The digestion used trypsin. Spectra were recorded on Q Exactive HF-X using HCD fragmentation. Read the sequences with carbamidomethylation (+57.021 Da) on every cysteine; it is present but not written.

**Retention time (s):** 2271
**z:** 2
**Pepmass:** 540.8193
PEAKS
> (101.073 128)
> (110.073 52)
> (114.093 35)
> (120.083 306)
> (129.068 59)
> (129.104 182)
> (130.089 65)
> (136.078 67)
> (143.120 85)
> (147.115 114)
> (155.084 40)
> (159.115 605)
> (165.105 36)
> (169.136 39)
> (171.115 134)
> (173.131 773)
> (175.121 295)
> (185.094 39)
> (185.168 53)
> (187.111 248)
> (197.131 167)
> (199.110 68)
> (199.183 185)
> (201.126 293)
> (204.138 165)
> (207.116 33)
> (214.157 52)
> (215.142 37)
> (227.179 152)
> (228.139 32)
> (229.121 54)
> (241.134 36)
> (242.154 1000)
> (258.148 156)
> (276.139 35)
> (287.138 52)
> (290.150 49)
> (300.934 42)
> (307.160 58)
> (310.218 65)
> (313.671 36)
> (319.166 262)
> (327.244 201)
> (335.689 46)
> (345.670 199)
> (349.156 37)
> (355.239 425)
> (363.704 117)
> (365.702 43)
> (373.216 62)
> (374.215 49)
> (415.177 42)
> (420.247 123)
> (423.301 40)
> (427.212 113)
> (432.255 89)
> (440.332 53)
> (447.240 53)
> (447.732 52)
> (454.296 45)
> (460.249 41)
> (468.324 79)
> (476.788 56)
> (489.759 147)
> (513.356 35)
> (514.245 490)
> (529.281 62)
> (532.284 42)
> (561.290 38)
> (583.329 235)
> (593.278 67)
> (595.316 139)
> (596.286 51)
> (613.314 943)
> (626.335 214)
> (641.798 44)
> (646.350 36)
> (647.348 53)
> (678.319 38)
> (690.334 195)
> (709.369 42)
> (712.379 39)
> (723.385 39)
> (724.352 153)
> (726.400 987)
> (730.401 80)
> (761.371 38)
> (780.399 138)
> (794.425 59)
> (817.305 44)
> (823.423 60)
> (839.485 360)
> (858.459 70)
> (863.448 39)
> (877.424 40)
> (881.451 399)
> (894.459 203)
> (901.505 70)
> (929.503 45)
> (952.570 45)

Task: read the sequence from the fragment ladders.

The precursor at m/z 540.8193, charge 2+, has a neutral mass of 1079.624 Da.

From a start of water plus a proton (19.018), the y ions read from the C-terminal end:
y1 175.121: +156.103 = R
y2 290.150: +115.029 = D
y3 427.212: +137.062 = H
y4 514.245: +87.033 = S
y5 613.314: +99.069 = V
y6 726.400: +113.086 = L/I
y7 839.485: +113.085 = L/I
y8 952.570: +113.085 = L/I
Step from the last y ion to MH+: 128.06 = a gap consistent with Q, or A + G

b-ion series, N-terminus onward, starting at 1.007 (a proton):
b ion 129.068: +128.061 = a gap consistent with Q, or A + G
b ion 242.154: +113.086 = L/I
b ion 355.239: +113.085 = L/I
b ion 468.324: +113.085 = L/I

So far the sequence reads [gap 128.061]LLLVSHDR, with masses in place of the unread parts. Read L as L or I.

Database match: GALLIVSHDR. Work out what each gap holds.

The gap of 128.061 is GA, calculated 128.059.
The whole peptide comes to 1079.609 Da, against 1079.624 measured.

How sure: 99%
Peak labels: 101.073 [a2] | 110.073 [Imm-H] | 129.068 [b2] | 175.121 [y1] | 214.157 [a3] | 242.154 [b3] | 290.150 [y2] | 307.160 [y5^2] | 327.244 [a4] | 355.239 [b4] | 363.704 [y6^2] | 420.247 [y7^2] | 427.212 [y3] | 440.332 [a5] | 468.324 [b5] | 476.788 [y8^2] | 514.245 [y4] | 596.286 [y5-NH3] | 613.314 [y5] | 709.369 [y6-NH3] | 726.400 [y6] | 839.485 [y7] | 952.570 [y8]
Probably mixed in: TRPVEFQAPGVM(ox)DR, 3+, precursor 540.28. Ions: 583.329 [b5] | 593.278 [y5] | 690.334 [y6] | 730.401 [b6] | 761.371 [y7] | 858.459 [b7] | 929.503 [b8]